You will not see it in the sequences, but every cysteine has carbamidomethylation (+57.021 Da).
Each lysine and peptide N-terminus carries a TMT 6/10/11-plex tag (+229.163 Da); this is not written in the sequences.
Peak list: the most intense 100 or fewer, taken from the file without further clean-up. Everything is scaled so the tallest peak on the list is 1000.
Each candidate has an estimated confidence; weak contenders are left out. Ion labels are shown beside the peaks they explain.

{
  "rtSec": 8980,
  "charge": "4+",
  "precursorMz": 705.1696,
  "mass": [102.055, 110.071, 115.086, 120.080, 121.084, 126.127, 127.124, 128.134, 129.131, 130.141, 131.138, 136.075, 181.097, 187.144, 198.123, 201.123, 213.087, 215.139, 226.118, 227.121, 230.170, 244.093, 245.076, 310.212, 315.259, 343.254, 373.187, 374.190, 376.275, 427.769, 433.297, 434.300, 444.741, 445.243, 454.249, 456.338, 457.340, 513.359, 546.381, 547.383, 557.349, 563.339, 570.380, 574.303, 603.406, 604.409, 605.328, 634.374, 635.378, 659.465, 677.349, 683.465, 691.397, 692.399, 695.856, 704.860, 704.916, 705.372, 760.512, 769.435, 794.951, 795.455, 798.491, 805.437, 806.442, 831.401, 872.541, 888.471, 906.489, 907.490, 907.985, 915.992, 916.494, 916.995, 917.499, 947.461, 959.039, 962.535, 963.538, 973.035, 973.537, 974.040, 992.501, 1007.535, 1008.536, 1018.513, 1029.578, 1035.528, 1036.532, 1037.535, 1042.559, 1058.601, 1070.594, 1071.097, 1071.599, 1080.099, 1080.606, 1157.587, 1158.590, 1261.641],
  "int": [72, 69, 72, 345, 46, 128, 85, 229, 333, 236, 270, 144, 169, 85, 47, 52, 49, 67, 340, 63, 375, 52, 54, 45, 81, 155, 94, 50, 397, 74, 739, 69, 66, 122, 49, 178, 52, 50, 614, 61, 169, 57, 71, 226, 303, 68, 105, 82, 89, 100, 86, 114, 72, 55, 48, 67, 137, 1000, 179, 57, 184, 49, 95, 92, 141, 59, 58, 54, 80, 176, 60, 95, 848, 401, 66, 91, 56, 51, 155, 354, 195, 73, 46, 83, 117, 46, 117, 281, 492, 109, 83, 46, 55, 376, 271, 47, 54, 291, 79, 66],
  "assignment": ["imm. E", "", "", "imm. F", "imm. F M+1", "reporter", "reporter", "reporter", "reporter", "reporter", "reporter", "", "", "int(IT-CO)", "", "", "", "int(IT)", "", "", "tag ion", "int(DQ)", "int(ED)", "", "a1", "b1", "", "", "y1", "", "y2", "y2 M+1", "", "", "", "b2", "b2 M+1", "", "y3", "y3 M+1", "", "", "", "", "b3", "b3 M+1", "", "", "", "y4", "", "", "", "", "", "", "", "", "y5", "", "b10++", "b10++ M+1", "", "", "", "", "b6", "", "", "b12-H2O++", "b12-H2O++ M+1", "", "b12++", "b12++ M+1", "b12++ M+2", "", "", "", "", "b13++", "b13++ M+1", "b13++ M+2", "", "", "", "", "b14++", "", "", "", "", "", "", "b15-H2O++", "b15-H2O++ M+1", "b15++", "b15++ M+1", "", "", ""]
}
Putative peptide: IIFPTAEDKDQDLITIIGK (0.99)
Calculated monoisotopic mass: 2816.6508 Da
Intensity explained: 56%
Bonds covered: 12 of 18
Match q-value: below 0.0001
Neutral mass: 2816.649 Da
Order not fixed by the main ion series: P4-A6, E7-D10, Q11-D12

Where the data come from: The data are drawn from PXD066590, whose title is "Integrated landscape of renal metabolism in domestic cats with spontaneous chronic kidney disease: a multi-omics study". The sample was sourced from Felis catus. Proteolysis: trypsin. The spectra were recorded on Orbitrap Fusion Lumos.